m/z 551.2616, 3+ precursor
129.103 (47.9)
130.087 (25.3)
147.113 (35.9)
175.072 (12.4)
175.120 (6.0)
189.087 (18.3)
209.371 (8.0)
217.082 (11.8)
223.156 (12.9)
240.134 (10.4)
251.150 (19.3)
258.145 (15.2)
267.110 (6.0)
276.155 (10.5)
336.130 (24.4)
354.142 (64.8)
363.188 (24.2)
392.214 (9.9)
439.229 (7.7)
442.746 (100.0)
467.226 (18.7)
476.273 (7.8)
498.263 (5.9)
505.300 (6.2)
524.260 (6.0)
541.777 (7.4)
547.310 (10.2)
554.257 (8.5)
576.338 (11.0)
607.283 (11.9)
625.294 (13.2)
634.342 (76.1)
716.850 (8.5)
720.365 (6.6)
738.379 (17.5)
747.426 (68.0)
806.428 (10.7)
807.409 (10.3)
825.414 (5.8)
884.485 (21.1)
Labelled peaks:
147.113 y1
392.214 y4
505.300 y5
576.338 y6
806.428 y8
129.103 y1-18
130.087 y1-17
716.850 y13-17^2+
175.072 a2
Suggested sequence: DSQEEEKTEALSSAK
Est. probability: 90%
PTMs: none | Chemical formula: C66H110N18O31 | Calculated monoisotopic mass: 1650.7584 Da | Mass error: +2.7 ppm | Intensity explained: 21% | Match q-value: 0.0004 | Neutral mass: 1650.763 Da

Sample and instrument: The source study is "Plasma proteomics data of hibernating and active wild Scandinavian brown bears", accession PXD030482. Sample organism: Ursus arctos arctos. Sample conditions: material: blood plasma (EDTA); extract: 50K MWCO filter permeate. Enzyme used for proteolysis: trypsin. Note that the data were acquired on Q Exactive HF with HCD fragmentation.